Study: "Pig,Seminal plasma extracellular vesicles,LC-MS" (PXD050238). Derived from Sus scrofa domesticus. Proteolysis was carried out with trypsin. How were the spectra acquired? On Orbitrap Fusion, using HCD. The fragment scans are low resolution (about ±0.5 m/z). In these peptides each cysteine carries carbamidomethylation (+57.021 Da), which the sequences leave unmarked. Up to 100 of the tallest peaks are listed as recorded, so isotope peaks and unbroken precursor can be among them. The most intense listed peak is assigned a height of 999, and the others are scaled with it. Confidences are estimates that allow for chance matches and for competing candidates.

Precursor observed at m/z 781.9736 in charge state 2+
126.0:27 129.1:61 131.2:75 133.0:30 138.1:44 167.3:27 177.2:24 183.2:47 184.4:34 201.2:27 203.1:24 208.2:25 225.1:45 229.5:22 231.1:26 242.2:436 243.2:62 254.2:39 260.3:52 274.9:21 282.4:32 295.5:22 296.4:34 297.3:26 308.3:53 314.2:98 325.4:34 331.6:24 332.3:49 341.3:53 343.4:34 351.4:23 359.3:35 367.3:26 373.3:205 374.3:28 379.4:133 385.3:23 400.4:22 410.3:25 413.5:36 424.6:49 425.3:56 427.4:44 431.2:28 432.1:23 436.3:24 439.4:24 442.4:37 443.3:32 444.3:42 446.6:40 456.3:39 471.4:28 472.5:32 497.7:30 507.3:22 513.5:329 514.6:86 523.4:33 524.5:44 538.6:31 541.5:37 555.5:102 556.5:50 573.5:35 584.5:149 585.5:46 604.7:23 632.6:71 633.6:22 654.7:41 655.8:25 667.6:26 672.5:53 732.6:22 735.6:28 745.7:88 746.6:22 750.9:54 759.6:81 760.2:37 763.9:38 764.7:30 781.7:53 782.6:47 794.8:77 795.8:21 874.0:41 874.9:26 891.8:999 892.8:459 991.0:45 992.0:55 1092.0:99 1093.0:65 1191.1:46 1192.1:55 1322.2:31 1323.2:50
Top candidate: LQMVTVPPIAPGVLK [99%]
Precursor error: +3.9 ppm
Matched intensity: 52%
Protein: Dopey family member 2 (DOPEY2, A0A0B8RTR8)
Protein positions: 850-864
Species: Sus scrofa
Order taken from the database: L1-Q2, P8-I9, P11-G12, L14-K15
Fragment matches: y9 at 891.8, y9 iso1 at 892.8, b2 at 242.2, y5 at 513.5, b3 at 373.3, y6 at 584.5, b5-18 at 555.5, y11 at 1092.0, y5 iso1 at 514.6, y8 at 794.8, y11 iso1 at 1093.0, b6 at 672.5, y2 at 260.3, y6 iso1 at 585.5, a4 at 444.3, y3 at 359.3, b5 at 573.5, b4 at 472.5, b3 iso1 at 374.3, y8 iso1 at 795.8